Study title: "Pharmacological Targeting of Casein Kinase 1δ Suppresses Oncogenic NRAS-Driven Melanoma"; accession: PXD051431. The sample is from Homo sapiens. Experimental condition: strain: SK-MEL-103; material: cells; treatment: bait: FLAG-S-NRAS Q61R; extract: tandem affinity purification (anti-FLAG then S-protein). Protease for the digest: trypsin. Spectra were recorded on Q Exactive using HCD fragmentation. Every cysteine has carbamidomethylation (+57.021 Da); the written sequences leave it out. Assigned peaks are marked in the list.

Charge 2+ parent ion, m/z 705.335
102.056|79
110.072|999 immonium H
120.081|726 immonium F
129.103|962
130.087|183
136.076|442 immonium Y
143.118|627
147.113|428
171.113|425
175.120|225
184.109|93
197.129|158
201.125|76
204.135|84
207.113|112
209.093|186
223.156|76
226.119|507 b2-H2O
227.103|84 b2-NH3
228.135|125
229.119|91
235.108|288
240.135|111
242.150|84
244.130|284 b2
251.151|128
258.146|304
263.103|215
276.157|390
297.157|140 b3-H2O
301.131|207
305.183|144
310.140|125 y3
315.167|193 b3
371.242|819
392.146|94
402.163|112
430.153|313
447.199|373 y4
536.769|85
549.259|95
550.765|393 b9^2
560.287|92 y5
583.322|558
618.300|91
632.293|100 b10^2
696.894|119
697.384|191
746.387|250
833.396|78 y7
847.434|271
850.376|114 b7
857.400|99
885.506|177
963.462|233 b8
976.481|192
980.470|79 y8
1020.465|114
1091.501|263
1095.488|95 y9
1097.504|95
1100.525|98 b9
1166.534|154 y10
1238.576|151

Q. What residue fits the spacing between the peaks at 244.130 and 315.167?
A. The residue mass of alanine (A) is 71.037, which matches the gap of 71.037.

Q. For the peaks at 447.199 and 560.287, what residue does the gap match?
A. It works out to 113.088, which fits leucine or isoleucine (L/I) (residue mass 113.084).

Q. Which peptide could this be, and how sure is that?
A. DKADFCIIHYAG
Assignment confidence: almost certain